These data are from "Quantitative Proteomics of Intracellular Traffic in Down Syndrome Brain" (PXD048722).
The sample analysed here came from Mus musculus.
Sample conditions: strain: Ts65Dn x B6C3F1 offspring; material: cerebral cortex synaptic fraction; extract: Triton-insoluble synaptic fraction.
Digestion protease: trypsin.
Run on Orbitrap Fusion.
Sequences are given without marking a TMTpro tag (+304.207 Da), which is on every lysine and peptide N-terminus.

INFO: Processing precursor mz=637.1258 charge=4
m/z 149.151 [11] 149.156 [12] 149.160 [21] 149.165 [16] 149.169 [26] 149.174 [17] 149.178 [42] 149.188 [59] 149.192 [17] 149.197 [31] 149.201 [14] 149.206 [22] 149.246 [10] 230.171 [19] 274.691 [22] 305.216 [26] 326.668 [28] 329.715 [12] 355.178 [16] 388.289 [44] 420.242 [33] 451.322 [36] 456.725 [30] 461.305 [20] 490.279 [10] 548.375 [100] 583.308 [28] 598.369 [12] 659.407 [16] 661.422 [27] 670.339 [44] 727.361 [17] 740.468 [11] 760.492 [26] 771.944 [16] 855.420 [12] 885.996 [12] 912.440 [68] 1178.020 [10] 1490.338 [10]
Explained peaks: {"274.691": "y2++", "305.216": "intact tag", "420.242": "b1", "451.322": "y1", "548.375": "y2", "583.308": "b2", "659.407": "y3-NH3", "661.422": "int(KLD)", "670.339": "b3", "727.361": "b4", "760.492": "int(VKLD)", "771.944": "b9++", "855.420": "b5", "885.996": "b11++", "912.440": "b6"}
Match: DYSGQGVVKLDVQPK
Certainty: 99%
Mods: only the fixed ones
Formula: C96[13C]21H192N22[15N]6O33
Precursor mass error: +0.3 ppm
Share of listed intensity explained: 48%
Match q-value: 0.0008
From protein: WD repeat-containing protein 1 (Wdr1, O88342)
Location: 397-411
Organism: Mus musculus
Neutral mass: 2544.474 Da
Stretches of unproven order: V7-K9, L10-D11, V12-Q13